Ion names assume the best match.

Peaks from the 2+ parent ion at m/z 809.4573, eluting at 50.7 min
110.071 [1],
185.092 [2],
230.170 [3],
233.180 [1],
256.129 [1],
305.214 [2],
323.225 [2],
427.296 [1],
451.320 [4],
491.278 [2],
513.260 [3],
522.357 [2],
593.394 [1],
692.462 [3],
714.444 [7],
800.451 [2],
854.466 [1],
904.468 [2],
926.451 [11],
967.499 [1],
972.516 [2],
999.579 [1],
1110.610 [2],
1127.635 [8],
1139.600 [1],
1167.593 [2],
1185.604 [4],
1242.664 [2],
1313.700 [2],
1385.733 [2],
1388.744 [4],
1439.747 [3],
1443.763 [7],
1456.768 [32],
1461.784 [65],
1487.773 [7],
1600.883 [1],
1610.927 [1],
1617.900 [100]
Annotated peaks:
- y1 +K(+304.21), 451.320
- y2 +A, 522.357
- y3 +A, 593.394
- y4 +V, 692.462
- y7 +GLD(+21.98), 999.579
- y8 +Q, 1127.635
- y9 +D, 1242.664
- b2 +(+304.21)-AD, 491.278
- b6, 926.451
- b9 +VAA, 1167.593
- y8-NH3, 1110.610
- a9, 1139.600
- p-H2O++, 800.451
- p, 1617.900
- whole tag, 305.214
Interpretation: (+304.21)-ADQGLDVAAK(+304.21) with a sodium ion in place of a proton (+21.982 Da); the site is not settled (40%)

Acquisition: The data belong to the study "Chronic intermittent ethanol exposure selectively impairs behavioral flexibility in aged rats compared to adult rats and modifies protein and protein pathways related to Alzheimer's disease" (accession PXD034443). The sample is from Rattus norvegicus. Recorded for this sample: material: hippocampus; time: young adult (8 weeks old at start); tmt mix: ethanol gavage and water gavage rats; fraction: 21. Enzyme: trypsin. What were the spectra measured on? Q Exactive HF.